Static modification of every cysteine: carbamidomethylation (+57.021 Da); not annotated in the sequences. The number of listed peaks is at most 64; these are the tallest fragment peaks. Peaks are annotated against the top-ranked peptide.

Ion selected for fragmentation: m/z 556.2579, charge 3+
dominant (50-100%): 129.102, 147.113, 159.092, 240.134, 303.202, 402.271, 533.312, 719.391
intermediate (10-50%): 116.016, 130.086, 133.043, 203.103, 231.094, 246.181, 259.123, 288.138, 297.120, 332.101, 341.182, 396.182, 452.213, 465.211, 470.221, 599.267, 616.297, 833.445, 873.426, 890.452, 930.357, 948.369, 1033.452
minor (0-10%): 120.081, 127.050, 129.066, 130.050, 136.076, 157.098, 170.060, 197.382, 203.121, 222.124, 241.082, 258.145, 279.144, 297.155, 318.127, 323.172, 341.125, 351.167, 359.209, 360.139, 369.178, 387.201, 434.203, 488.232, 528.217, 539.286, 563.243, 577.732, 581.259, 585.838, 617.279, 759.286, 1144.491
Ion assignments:
147.113 → y1
246.181 → y2
303.202 → y3
402.271 → y4
533.312 → y5
719.391 → y6
890.452 → y8
258.145 → b2
488.232 → b4
617.279 → b5
948.369 → b8
129.102 → y1-H2O
130.086 → y1-NH3
873.426 → y8-NH3
1033.452 → y9-NH3
581.259 → y10-H2O(2+)
240.134 → b2-H2O
341.182 → b3-H2O
470.221 → b4-H2O
599.267 → b5-H2O
930.357 → b8-H2O
157.098 → int. VG
288.138 → int. MVG
318.127 → int. WM
332.101 → int. CGN
360.139 → int. TEE
133.043 → imm. C(cam)
159.092 → imm. W
Interpretation: EKTEECGNWMVGVK, probability 0.99
PTMs: only the fixed ones
Chemical formula: C70H111N19O24S2
Calculated monoisotopic mass: 1665.7491 Da
Precursor mass error: +1.7 ppm
Matched intensity: 75%
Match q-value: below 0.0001
Protein's organism: Sordaria macrospora
Observed mass: 1665.752 Da
Order taken from the database: E1-K2, T3-E4, G7-N8

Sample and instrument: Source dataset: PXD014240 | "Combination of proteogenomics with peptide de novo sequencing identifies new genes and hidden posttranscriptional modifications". The sample under study is from Sordaria macrospora. Mycelium ground in liquid nitrogen, buffer extraction, ethanol precipitation, trypsin or GluC digestion; fractionated peptides on Ultimate 3000 nanoLC with Q Exactive HF, or unfractionated on Orbitrap Fusion Lumos for label-free quantification and PRM; PEAKS searches. Conditions of this sample: strain: R19027 (wild type); genotype: wild type; genome: PRJNA391581; material: mycelium; time: 7 days; medium: BMM liquid medium; method: trypsin digestion, pH 8. Digestion: trypsin.